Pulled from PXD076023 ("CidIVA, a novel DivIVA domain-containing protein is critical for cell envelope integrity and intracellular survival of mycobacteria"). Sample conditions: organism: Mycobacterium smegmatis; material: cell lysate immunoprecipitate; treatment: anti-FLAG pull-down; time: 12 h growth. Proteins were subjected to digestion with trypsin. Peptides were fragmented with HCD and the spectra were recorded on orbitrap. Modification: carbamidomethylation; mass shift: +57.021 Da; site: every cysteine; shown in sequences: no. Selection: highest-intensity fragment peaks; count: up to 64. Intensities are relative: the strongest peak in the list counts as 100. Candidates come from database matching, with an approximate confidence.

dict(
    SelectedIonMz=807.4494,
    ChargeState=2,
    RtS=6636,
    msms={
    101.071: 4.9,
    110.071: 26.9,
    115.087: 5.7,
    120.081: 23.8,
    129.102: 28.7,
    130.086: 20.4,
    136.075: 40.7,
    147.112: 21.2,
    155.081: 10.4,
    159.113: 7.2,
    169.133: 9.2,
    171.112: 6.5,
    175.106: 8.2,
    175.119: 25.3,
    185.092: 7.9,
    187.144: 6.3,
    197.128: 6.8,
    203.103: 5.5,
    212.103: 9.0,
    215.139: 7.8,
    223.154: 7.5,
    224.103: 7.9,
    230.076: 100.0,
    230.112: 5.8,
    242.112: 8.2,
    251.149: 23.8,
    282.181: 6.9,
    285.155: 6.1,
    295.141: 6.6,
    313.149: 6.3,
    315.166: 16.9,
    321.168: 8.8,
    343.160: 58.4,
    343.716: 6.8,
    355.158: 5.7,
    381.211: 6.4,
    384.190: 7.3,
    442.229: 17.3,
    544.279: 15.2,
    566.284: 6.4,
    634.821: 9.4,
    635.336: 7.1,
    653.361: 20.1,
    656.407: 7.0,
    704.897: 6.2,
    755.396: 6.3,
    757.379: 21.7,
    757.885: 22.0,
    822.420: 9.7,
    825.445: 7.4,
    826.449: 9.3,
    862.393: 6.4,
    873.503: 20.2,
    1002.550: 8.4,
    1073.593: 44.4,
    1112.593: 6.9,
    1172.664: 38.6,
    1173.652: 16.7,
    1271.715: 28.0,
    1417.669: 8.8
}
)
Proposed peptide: DNIVVAENLSIASLR
Est. probability: 99%
Mods: none
Calculated monoisotopic mass: 1612.8784 Da
Explained intensity: 39%
Measured neutral mass: 1612.884 Da
Residues the ladder does not order: D1-N2, N8-L14
Fragment ions:
ion	m/z
y1	175.119
b2	230.076
a3	315.166
b3	343.160
b4	442.229
y8	873.503
y9	1002.550
y10	1073.593
y11	1172.664
y12	1271.715